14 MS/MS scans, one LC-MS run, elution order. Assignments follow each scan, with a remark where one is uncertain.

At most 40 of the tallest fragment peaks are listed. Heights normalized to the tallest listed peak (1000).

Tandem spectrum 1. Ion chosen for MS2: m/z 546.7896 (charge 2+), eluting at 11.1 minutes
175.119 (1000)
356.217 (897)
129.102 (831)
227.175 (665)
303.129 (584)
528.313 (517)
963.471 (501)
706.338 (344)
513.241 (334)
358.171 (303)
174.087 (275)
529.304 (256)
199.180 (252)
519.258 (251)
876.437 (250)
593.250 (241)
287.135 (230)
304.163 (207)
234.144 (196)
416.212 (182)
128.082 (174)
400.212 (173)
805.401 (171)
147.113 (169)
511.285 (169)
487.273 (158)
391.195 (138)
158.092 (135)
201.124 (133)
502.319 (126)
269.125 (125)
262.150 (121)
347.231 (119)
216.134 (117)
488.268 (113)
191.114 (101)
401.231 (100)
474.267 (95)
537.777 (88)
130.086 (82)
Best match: KSAVISDESR as its M+1 isotope, 99%
Elemental formula: C44H78N14O18
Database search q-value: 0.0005
Assigned peaks:
175.119 (1000) [y1]
356.217 (897) [n/a]
129.102 (831) [n/a]
227.175 (665) [n/a]
303.129 (584) [n/a]
528.313 (517) [n/a]
963.471 (501) [y9]
706.338 (344) [y6]
513.241 (334) [n/a]
358.171 (303) [n/a]
174.087 (275) [n/a]
529.304 (256) [n/a]
199.180 (252) [n/a]
519.258 (251) [n/a]
876.437 (250) [y8]
593.250 (241) [y5]
287.135 (230) [n/a]
304.163 (207) [n/a]
234.144 (196) [n/a]
416.212 (182) [n/a]
128.082 (174) [n/a]
400.212 (173) [n/a]
805.401 (171) [y7]
147.113 (169) [n/a]
511.285 (169) [n/a]
487.273 (158) [n/a]
391.195 (138) [y3]
158.092 (135) [y1-NH3]
201.124 (133) [n/a]
502.319 (126) [n/a]
269.125 (125) [n/a]
262.150 (121) [y2]
347.231 (119) [n/a]
216.134 (117) [b2]
488.268 (113) [n/a]
191.114 (101) [n/a]
401.231 (100) [n/a]
474.267 (95) [n/a]
537.777 (88) [prec-NH3 2+]
130.086 (82) [n/a]

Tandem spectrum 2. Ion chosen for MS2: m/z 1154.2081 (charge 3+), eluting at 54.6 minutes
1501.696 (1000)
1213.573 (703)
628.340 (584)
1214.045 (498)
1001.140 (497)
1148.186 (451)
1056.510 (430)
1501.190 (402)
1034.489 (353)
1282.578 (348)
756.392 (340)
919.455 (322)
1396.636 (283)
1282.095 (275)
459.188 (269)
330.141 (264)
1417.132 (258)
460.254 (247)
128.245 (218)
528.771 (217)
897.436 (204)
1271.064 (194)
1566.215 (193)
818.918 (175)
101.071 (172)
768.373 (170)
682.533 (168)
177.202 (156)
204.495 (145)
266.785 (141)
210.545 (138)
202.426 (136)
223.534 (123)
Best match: SNQEPIVEHPEDDDN(+0.98)KNTEIVHYQPAPSTR, 45% or SNQEPIVEHPEDDDNKN(+0.98)TEIVHYQPAPSTR, 40% or SNQEPIVEHPEDDDNKNTEIVHYQPAPSTR as its M+1 isotope, 5%
The extra dalton could be deamidation or an isotope peak.
Assigned peaks under the best match:
1501.696 (1000) [y26 2+]
1213.573 (703) [n/a]
628.340 (584) [y6]
1214.045 (498) [y21 2+]
1001.140 (497) [n/a]
1148.186 (451) [prec-H2O 3+]
1056.510 (430) [y9]
1501.190 (402) [b26 2+]
1034.489 (353) [b9]
1282.578 (348) [y22 2+]
756.392 (340) [y7]
919.455 (322) [y8]
1396.636 (283) [y24 2+]
1282.095 (275) [n/a]
459.188 (269) [b4]
330.141 (264) [b3]
1417.132 (258) [b24 2+]
460.254 (247) [y4]
128.245 (218) [n/a]
528.771 (217) [y9 2+]
897.436 (204) [b8]
1271.064 (194) [n/a]
1566.215 (193) [y27 2+]
818.918 (175) [n/a]
101.071 (172) [immonium Q]
768.373 (170) [n/a]
682.533 (168) [n/a]
177.202 (156) [n/a]
204.495 (145) [n/a]
266.785 (141) [n/a]
210.545 (138) [n/a]
202.426 (136) [n/a]
223.534 (123) [n/a]

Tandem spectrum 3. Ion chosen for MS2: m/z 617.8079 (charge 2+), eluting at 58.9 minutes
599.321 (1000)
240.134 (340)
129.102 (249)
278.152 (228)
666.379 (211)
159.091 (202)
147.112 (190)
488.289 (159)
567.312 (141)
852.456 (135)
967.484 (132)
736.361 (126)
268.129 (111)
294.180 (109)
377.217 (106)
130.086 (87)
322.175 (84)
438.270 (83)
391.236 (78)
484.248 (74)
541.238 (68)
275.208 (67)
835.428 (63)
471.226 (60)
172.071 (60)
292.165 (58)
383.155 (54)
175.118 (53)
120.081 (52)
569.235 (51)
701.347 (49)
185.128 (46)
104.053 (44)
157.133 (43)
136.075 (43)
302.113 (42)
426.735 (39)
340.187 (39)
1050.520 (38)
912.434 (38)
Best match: D(-18.01)GIDWVEYKK, 85%
Elemental formula: C58H83N13O17
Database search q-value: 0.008
Assigned peaks:
599.321 (1000) [n/a]
240.134 (340) [a3]
129.102 (249) [y1-H2O]
278.152 (228) [n/a]
666.379 (211) [y5]
159.091 (202) [immonium W]
147.112 (190) [y1]
488.289 (159) [n/a]
567.312 (141) [y4]
852.456 (135) [y6]
967.484 (132) [y7]
736.361 (126) [n/a]
268.129 (111) [b3]
294.180 (109) [n/a]
377.217 (106) [n/a]
130.086 (87) [y1-NH3]
322.175 (84) [n/a]
438.270 (83) [y3]
391.236 (78) [n/a]
484.248 (74) [y7 2+]
541.238 (68) [a5]
275.208 (67) [y2]
835.428 (63) [y6-NH3]
471.226 (60) [n/a]
172.071 (60) [n/a]
292.165 (58) [int YK]
383.155 (54) [b4]
175.118 (53) [n/a]
120.081 (52) [n/a]
569.235 (51) [b5]
701.347 (49) [n/a]
185.128 (46) [n/a]
104.053 (44) [n/a]
157.133 (43) [n/a]
136.075 (43) [immonium Y]
302.113 (42) [int DW]
426.735 (39) [y6 2+]
340.187 (39) [n/a]
1050.520 (38) [n/a]
912.434 (38) [n/a]

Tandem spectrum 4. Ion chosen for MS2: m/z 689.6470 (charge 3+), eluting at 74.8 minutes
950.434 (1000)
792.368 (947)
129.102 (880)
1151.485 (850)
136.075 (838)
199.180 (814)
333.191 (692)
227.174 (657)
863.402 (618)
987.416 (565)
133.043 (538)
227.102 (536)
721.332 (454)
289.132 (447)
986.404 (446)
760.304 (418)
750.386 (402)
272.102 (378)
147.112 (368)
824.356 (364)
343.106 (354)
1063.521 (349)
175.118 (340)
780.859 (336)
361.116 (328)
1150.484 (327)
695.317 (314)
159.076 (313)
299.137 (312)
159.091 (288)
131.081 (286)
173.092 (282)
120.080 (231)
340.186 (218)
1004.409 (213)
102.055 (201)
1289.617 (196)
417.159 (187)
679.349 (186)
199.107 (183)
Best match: EAC(+57.02)KW(+15.99)SPELSAAC(+57.02)EVWK, 70%
Assigned peaks:
950.434 (1000) [y8]
792.368 (947) [y6]
129.102 (880) [y1-H2O]
1151.485 (850) [n/a]
136.075 (838) [n/a]
199.180 (814) [n/a]
333.191 (692) [y2]
227.174 (657) [n/a]
863.402 (618) [y7]
987.416 (565) [n/a]
133.043 (538) [immonium C(cam)]
227.102 (536) [int PE]
721.332 (454) [y5]
289.132 (447) [int C(+57.02)K]
986.404 (446) [b8-H2O]
760.304 (418) [b6-H2O]
750.386 (402) [n/a]
272.102 (378) [n/a]
147.112 (368) [y1]
824.356 (364) [n/a]
343.106 (354) [b3-H2O]
1063.521 (349) [y9]
175.118 (340) [n/a]
780.859 (336) [y13-H2O 2+]
361.116 (328) [b3]
1150.484 (327) [n/a]
695.317 (314) [n/a]
159.076 (313) [int SA]
299.137 (312) [n/a]
159.091 (288) [immonium W]
131.081 (286) [int SA-CO]
173.092 (282) [a2]
120.080 (231) [n/a]
340.186 (218) [int PEL]
1004.409 (213) [b8]
102.055 (201) [a1]
1289.617 (196) [y11]
417.159 (187) [n/a]
679.349 (186) [n/a]
199.107 (183) [int PE-CO]

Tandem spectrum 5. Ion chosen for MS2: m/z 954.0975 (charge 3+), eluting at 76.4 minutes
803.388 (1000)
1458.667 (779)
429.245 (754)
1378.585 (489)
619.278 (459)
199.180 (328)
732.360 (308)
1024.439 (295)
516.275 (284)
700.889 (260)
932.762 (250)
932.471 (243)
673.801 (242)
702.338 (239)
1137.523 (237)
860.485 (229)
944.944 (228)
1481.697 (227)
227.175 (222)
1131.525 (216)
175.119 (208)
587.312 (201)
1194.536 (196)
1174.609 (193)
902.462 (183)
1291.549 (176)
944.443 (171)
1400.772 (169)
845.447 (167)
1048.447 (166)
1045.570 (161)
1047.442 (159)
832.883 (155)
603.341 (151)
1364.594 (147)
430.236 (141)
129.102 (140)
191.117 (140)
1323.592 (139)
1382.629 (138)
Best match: AFEFREEDLGSTVSC(+57.02)DNVTDASPGGAK as its M+1 isotope, 99%
Elemental formula: C119H183N33O47S
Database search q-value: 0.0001
Assigned peaks:
803.388 (1000) [y9]
1458.667 (779) [n/a]
429.245 (754) [y5]
1378.585 (489) [y14]
619.278 (459) [n/a]
199.180 (328) [n/a]
732.360 (308) [n/a]
1024.439 (295) [b8]
516.275 (284) [y6]
700.889 (260) [n/a]
932.762 (250) [n/a]
932.471 (243) [n/a]
673.801 (242) [n/a]
702.338 (239) [y8]
1137.523 (237) [b9]
860.485 (229) [n/a]
944.944 (228) [n/a]
1481.697 (227) [b13]
227.175 (222) [n/a]
1131.525 (216) [y12]
175.119 (208) [n/a]
587.312 (201) [y7]
1194.536 (196) [b10]
1174.609 (193) [n/a]
902.462 (183) [y10]
1291.549 (176) [y13]
944.443 (171) [n/a]
1400.772 (169) [n/a]
845.447 (167) [n/a]
1048.447 (166) [n/a]
1045.570 (161) [n/a]
1047.442 (159) [n/a]
832.883 (155) [n/a]
603.341 (151) [n/a]
1364.594 (147) [b12-H2O]
430.236 (141) [n/a]
129.102 (140) [y1-H2O]
191.117 (140) [a2]
1323.592 (139) [n/a]
1382.629 (138) [b12]

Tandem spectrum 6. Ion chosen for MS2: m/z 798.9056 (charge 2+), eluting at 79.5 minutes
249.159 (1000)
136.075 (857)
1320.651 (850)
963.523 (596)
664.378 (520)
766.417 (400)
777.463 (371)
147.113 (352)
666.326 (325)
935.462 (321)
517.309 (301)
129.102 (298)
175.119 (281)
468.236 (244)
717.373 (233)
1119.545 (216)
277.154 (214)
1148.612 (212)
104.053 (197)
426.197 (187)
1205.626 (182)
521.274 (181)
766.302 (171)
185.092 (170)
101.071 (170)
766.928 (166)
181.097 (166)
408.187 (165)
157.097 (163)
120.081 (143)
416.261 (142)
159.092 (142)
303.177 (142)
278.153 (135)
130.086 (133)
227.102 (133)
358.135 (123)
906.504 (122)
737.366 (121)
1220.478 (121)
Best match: YLN(+0.98)GGQGEIFTLQR, 90%
Elemental formula: C71H109N19O23
Assigned peaks:
249.159 (1000) [a2]
136.075 (857) [immonium Y]
1320.651 (850) [y12]
963.523 (596) [y8]
664.378 (520) [y5]
766.417 (400) [n/a]
777.463 (371) [y6]
147.113 (352) [n/a]
666.326 (325) [n/a]
935.462 (321) [n/a]
517.309 (301) [y4]
129.102 (298) [n/a]
175.119 (281) [y1]
468.236 (244) [n/a]
717.373 (233) [y13 2+]
1119.545 (216) [n/a]
277.154 (214) [b2]
1148.612 (212) [y10]
104.053 (197) [n/a]
426.197 (187) [n/a]
1205.626 (182) [y11]
521.274 (181) [n/a]
766.302 (171) [n/a]
185.092 (170) [n/a]
101.071 (170) [immonium Q]
766.928 (166) [n/a]
181.097 (166) [n/a]
408.187 (165) [n/a]
157.097 (163) [n/a]
120.081 (143) [immonium F]
416.261 (142) [y3]
159.092 (142) [n/a]
303.177 (142) [y2]
278.153 (135) [n/a]
130.086 (133) [n/a]
227.102 (133) [n/a]
358.135 (123) [int N(+0.98)GGQ]
906.504 (122) [y7]
737.366 (121) [n/a]
1220.478 (121) [n/a]

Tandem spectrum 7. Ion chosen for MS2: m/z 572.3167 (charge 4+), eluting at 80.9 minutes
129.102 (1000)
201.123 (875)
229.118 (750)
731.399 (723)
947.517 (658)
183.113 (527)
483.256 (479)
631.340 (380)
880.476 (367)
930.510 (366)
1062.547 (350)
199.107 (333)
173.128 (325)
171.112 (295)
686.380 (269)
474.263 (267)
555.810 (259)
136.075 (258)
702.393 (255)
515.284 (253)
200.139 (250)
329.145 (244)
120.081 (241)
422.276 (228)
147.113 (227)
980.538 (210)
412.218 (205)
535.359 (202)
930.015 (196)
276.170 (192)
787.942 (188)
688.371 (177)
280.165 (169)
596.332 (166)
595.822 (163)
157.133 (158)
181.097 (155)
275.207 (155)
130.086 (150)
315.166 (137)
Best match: LDPTVNALSIAKDPDAEIFKK as its M+1 isotope, 99%
Elemental formula: C103H169N25O33
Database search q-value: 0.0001
Assigned peaks:
129.102 (1000) [y1-H2O]
201.123 (875) [a2]
229.118 (750) [b2]
731.399 (723) [y13 2+]
947.517 (658) [y8]
183.113 (527) [n/a]
483.256 (479) [int PTVNA]
631.340 (380) [y11 2+]
880.476 (367) [y16 2+]
930.510 (366) [y17 2+ isotope]
1062.547 (350) [y9]
199.107 (333) [int PT]
173.128 (325) [n/a]
171.112 (295) [int PT-CO]
686.380 (269) [y19 3+]
474.263 (267) [y8 2+]
555.810 (259) [n/a]
136.075 (258) [n/a]
702.393 (255) [n/a]
515.284 (253) [n/a]
200.139 (250) [int AK]
329.145 (244) [n/a]
120.081 (241) [immonium F]
422.276 (228) [y3]
147.113 (227) [y1]
980.538 (210) [y18 2+]
412.218 (205) [int PTVN]
535.359 (202) [y4]
930.015 (196) [y17 2+]
276.170 (192) [int FK]
787.942 (188) [y14 2+]
688.371 (177) [n/a]
280.165 (169) [n/a]
596.332 (166) [n/a]
595.822 (163) [y10 2+]
157.133 (158) [n/a]
181.097 (155) [int PT-H2O]
275.207 (155) [y2]
130.086 (150) [y1-NH3]
315.166 (137) [int TVN]

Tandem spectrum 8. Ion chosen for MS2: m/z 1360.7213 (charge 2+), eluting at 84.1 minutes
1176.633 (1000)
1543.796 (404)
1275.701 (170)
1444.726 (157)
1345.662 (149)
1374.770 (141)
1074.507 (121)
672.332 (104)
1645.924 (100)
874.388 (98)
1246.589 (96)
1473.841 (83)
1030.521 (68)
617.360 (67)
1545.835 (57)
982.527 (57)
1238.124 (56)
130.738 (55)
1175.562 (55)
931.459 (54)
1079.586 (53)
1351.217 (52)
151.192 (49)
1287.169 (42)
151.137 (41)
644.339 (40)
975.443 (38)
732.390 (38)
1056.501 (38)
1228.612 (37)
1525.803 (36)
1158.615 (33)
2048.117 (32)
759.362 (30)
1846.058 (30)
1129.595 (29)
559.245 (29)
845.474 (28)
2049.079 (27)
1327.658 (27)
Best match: KDEWISDTVTAVVVPPHIDSANVVK as its M+1 isotope, 99%
Elemental formula: C122H195N31O39
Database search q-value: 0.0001
Assigned peaks:
1176.633 (1000) [y11]
1543.796 (404) [b14]
1275.701 (170) [y12]
1444.726 (157) [b13]
1345.662 (149) [b12]
1374.770 (141) [y13]
1074.507 (121) [b9]
672.332 (104) [b5]
1645.924 (100) [y16]
874.388 (98) [b7]
1246.589 (96) [b11]
1473.841 (83) [y14]
1030.521 (68) [n/a]
617.360 (67) [y6]
1545.835 (57) [n/a]
982.527 (57) [y9]
1238.124 (56) [n/a]
130.738 (55) [n/a]
1175.562 (55) [b10]
931.459 (54) [n/a]
1079.586 (53) [y10]
1351.217 (52) [prec-H2O 2+]
151.192 (49) [n/a]
1287.169 (42) [b24 2+]
151.137 (41) [n/a]
644.339 (40) [a5]
975.443 (38) [b8]
732.390 (38) [y7]
1056.501 (38) [b9-H2O]
1228.612 (37) [b23-H2O 2+]
1525.803 (36) [b14-H2O]
1158.615 (33) [y11-H2O]
2048.117 (32) [y20]
759.362 (30) [b6]
1846.058 (30) [y18]
1129.595 (29) [n/a]
559.245 (29) [b4]
845.474 (28) [y8]
2049.079 (27) [n/a]
1327.658 (27) [b12-H2O]

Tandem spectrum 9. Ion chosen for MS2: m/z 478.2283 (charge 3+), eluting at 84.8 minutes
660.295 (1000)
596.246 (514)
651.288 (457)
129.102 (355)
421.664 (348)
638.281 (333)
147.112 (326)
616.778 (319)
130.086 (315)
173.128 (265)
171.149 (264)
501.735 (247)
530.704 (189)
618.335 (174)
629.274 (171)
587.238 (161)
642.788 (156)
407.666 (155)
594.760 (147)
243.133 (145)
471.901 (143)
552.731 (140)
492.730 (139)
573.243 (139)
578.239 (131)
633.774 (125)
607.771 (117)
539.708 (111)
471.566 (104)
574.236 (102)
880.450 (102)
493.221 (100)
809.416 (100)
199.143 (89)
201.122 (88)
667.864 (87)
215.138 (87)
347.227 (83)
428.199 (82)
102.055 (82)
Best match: LSTEFPEMLSIK + a calcium ion in place of two protons (+37.947 Da) (site open), 90%
Assigned peaks:
660.295 (1000) [y11 2+]
596.246 (514) [n/a]
651.288 (457) [y11-H2O 2+]
129.102 (355) [y1-H2O]
421.664 (348) [n/a]
638.281 (333) [n/a]
147.112 (326) [y1]
616.778 (319) [y10 2+]
130.086 (315) [y1-NH3]
173.128 (265) [a2]
171.149 (264) [n/a]
501.735 (247) [y8 2+]
530.704 (189) [n/a]
618.335 (174) [n/a]
629.274 (171) [n/a]
587.238 (161) [n/a]
642.788 (156) [n/a]
407.666 (155) [n/a]
594.760 (147) [n/a]
243.133 (145) [n/a]
471.901 (143) [n/a]
552.731 (140) [n/a]
492.730 (139) [y8-H2O 2+]
573.243 (139) [n/a]
578.239 (131) [n/a]
633.774 (125) [n/a]
607.771 (117) [y10-H2O 2+]
539.708 (111) [n/a]
471.566 (104) [n/a]
574.236 (102) [n/a]
880.450 (102) [n/a]
493.221 (100) [y8-NH3 2+]
809.416 (100) [n/a]
199.143 (89) [n/a]
201.122 (88) [b2]
667.864 (87) [n/a]
215.138 (87) [n/a]
347.227 (83) [y3]
428.199 (82) [y7 2+]
102.055 (82) [immonium E]

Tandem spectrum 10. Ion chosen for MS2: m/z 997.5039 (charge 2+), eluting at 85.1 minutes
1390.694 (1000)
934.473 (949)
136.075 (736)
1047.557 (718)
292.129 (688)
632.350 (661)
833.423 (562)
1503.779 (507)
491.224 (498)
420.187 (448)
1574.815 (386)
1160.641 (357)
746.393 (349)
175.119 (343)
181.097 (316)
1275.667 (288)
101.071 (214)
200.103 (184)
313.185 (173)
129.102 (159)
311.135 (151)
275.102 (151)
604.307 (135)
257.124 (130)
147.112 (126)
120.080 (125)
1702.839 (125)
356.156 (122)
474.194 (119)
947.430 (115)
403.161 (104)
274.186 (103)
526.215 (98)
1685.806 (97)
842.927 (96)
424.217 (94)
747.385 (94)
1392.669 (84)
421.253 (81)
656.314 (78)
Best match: YQQAIDDLLTSNPNFVR, 99%
Elemental formula: C88H136N24O29
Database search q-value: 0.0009
Assigned peaks:
1390.694 (1000) [y12]
934.473 (949) [y8]
136.075 (736) [immonium Y]
1047.557 (718) [y9]
292.129 (688) [b2]
632.350 (661) [y5]
833.423 (562) [y7]
1503.779 (507) [y13]
491.224 (498) [b4]
420.187 (448) [b3]
1574.815 (386) [y14]
1160.641 (357) [y10]
746.393 (349) [y6]
175.119 (343) [y1]
181.097 (316) [n/a]
1275.667 (288) [y11]
101.071 (214) [immonium Q]
200.103 (184) [int QA]
313.185 (173) [int QAI]
129.102 (159) [n/a]
311.135 (151) [n/a]
275.102 (151) [b2-NH3]
604.307 (135) [b5]
257.124 (130) [int QQ]
147.112 (126) [n/a]
120.080 (125) [immonium F]
1702.839 (125) [n/a]
356.156 (122) [n/a]
474.194 (119) [b4-NH3]
947.430 (115) [n/a]
403.161 (104) [b3-NH3]
274.186 (103) [y2]
526.215 (98) [n/a]
1685.806 (97) [n/a]
842.927 (96) [y15-H2O 2+]
424.217 (94) [n/a]
747.385 (94) [n/a]
1392.669 (84) [n/a]
421.253 (81) [y3]
656.314 (78) [n/a]

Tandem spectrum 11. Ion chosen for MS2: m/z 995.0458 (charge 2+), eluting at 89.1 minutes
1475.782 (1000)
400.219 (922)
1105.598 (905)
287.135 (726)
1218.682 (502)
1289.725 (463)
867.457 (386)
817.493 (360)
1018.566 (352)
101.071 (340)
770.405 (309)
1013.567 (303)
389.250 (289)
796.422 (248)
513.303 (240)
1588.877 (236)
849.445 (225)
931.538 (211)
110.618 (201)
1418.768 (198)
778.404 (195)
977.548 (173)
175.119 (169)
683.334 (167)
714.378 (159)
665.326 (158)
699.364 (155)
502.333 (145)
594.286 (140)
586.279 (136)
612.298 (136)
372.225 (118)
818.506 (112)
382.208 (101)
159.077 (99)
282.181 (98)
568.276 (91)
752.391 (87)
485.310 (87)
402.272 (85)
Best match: SAQLIGEAISSNPAFITLR as its M+1 isotope, 99%
Elemental formula: C88H146N24O28
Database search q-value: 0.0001
Assigned peaks:
1475.782 (1000) [y14]
400.219 (922) [b4]
1105.598 (905) [y10]
287.135 (726) [b3]
1218.682 (502) [y11]
1289.725 (463) [y12]
867.457 (386) [n/a]
817.493 (360) [y7]
1018.566 (352) [y9]
101.071 (340) [immonium Q]
770.405 (309) [b8]
1013.567 (303) [n/a]
389.250 (289) [y3]
796.422 (248) [n/a]
513.303 (240) [b5]
1588.877 (236) [y15]
849.445 (225) [n/a]
931.538 (211) [y8]
110.618 (201) [n/a]
1418.768 (198) [y13]
778.404 (195) [n/a]
977.548 (173) [n/a]
175.119 (169) [y1]
683.334 (167) [n/a]
714.378 (159) [n/a]
665.326 (158) [n/a]
699.364 (155) [b7]
502.333 (145) [y4]
594.286 (140) [n/a]
586.279 (136) [n/a]
612.298 (136) [n/a]
372.225 (118) [y3-NH3]
818.506 (112) [n/a]
382.208 (101) [b4-H2O]
159.077 (99) [b2]
282.181 (98) [n/a]
568.276 (91) [n/a]
752.391 (87) [b8-H2O]
485.310 (87) [y4-NH3]
402.272 (85) [n/a]

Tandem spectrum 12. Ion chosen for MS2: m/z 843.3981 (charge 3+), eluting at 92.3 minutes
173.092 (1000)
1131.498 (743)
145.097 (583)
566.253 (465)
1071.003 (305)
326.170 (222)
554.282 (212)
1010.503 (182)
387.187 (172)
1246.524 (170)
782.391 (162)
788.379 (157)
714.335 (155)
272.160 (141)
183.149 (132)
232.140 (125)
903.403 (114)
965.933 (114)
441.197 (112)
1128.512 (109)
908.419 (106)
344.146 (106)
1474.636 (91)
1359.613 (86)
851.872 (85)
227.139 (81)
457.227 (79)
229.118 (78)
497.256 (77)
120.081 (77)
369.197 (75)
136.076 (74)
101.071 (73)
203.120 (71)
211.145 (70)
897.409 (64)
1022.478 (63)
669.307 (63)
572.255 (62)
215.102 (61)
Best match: TAVDPLDLDLDLDPMDYQQHGR as its M+1 isotope, 99%
Elemental formula: C108H167N29O39S
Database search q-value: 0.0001
Assigned peaks:
173.092 (1000) [b2]
1131.498 (743) [y9]
145.097 (583) [a2]
566.253 (465) [y9 2+]
1071.003 (305) [y18 2+]
326.170 (222) [int DPL]
554.282 (212) [int PLDLD]
1010.503 (182) [n/a]
387.187 (172) [b4]
1246.524 (170) [y10]
782.391 (162) [n/a]
788.379 (157) [y6]
714.335 (155) [n/a]
272.160 (141) [b3]
183.149 (132) [int PL-CO]
232.140 (125) [y2]
903.403 (114) [y7]
965.933 (114) [y16 2+]
441.197 (112) [int DPLD]
1128.512 (109) [y19 2+]
908.419 (106) [y15 2+]
344.146 (106) [int DLD]
1474.636 (91) [y12]
1359.613 (86) [y11]
851.872 (85) [y14 2+]
227.139 (81) [n/a]
457.227 (79) [int LDLD]
229.118 (78) [int LD]
497.256 (77) [y4]
120.081 (77) [n/a]
369.197 (75) [y3]
136.076 (74) [immonium Y]
101.071 (73) [immonium Q]
203.120 (71) [n/a]
211.145 (70) [int PL]
897.409 (64) [n/a]
1022.478 (63) [y17 2+]
669.307 (63) [n/a]
572.255 (62) [n/a]
215.102 (61) [int VD]

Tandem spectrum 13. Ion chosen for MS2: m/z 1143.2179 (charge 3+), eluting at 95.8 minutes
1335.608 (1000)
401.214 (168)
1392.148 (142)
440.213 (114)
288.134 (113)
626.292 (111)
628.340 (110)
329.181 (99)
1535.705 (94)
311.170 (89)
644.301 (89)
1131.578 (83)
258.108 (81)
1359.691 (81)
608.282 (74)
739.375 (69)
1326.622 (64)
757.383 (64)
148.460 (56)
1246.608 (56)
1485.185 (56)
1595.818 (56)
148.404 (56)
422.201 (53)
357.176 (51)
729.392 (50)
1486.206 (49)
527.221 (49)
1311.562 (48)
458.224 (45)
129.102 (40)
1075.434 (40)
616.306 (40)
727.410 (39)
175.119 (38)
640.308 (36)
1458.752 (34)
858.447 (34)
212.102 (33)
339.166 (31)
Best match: EAGVTWIPSNTFSYYDHVLDTTAMVGAVPER as its M+1 isotope, 99%
Elemental formula: C154H228N38O49S
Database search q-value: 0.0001
Assigned peaks:
1335.608 (1000) [n/a]
401.214 (168) [y3]
1392.148 (142) [n/a]
440.213 (114) [b5-H2O]
288.134 (113) [int TW]
626.292 (111) [b6-H2O]
628.340 (110) [y6]
329.181 (99) [a4]
1535.705 (94) [n/a]
311.170 (89) [n/a]
644.301 (89) [b6]
1131.578 (83) [y11]
258.108 (81) [b3]
1359.691 (81) [y13]
608.282 (74) [n/a]
739.375 (69) [b7-H2O]
1326.622 (64) [y24-H2O 2+]
757.383 (64) [b7]
148.460 (56) [n/a]
1246.608 (56) [y12]
1485.185 (56) [n/a]
1595.818 (56) [y15]
148.404 (56) [n/a]
422.201 (53) [n/a]
357.176 (51) [b4]
729.392 (50) [a7]
1486.206 (49) [n/a]
527.221 (49) [n/a]
1311.562 (48) [n/a]
458.224 (45) [b5]
129.102 (40) [n/a]
1075.434 (40) [n/a]
616.306 (40) [a6]
727.410 (39) [y7]
175.119 (38) [y1]
640.308 (36) [n/a]
1458.752 (34) [y14]
858.447 (34) [y8]
212.102 (33) [n/a]
339.166 (31) [b4-H2O]

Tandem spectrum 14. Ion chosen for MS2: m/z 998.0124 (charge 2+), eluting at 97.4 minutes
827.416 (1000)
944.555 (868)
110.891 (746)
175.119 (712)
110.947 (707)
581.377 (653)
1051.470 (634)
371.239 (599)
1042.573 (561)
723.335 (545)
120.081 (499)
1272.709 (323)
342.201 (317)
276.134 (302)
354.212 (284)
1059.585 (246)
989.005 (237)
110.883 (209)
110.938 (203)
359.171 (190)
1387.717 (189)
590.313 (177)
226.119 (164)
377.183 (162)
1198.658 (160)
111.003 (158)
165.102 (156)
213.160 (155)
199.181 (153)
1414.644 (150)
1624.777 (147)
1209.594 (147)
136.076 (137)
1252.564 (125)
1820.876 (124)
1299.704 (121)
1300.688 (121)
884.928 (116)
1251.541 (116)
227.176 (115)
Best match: ILDLMDNVDSYIPIPVR with a sodium ion in place of a proton (+21.982 Da) (unlocalised), 90%
Assigned peaks:
827.416 (1000) [y14 2+]
944.555 (868) [y8]
110.891 (746) [n/a]
175.119 (712) [y1]
110.947 (707) [n/a]
581.377 (653) [y5]
1051.470 (634) [b9]
371.239 (599) [y3]
1042.573 (561) [n/a]
723.335 (545) [b6]
120.081 (499) [n/a]
1272.709 (323) [y11]
342.201 (317) [b3]
276.134 (302) [n/a]
354.212 (284) [y3-NH3]
1059.585 (246) [y9]
989.005 (237) [prec-H2O 2+]
110.883 (209) [n/a]
110.938 (203) [n/a]
359.171 (190) [n/a]
1387.717 (189) [n/a]
590.313 (177) [n/a]
226.119 (164) [n/a]
377.183 (162) [n/a]
1198.658 (160) [n/a]
111.003 (158) [n/a]
165.102 (156) [n/a]
213.160 (155) [n/a]
199.181 (153) [a2]
1414.644 (150) [b12]
1624.777 (147) [b14]
1209.594 (147) [n/a]
136.076 (137) [immonium Y]
1252.564 (125) [n/a]
1820.876 (124) [n/a]
1299.704 (121) [n/a]
1300.688 (121) [n/a]
884.928 (116) [y15 2+]
1251.541 (116) [n/a]
227.176 (115) [b2]

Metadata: The sample under study is from Marchantia polymorpha. Sample conditions: run type: fraction series; material: thallus with rhizoids; pooled conditions: Tak-1, Tak-2, Mpfer-1, Mpmri-1; extract: strong cation exchange fractionation; fraction: SCX fraction 7. The proteins were cleaved with trypsin. Instrument = Q Exactive Plus; fragmentation = HCD.